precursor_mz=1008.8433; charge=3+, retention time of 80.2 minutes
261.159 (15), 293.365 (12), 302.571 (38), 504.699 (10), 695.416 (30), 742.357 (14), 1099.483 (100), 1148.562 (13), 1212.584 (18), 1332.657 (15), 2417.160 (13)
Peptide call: IFTPLLHYLDDNKEIIPMEYPYGSR (0.60)
Neutral mass: 3023.508 Da
Explained peaks: 261.159 [b2] | 742.357 [y6] | 1099.483 [y9] | 1212.584 [y10]

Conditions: Taxonomy: Aspergillus brasiliensis CBS 101740. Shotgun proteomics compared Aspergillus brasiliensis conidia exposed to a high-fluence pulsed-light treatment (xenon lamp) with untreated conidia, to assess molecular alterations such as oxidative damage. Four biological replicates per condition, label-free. The protein sample was treated with trypsin for digestion. Spectra were acquired on Q Exactive HF.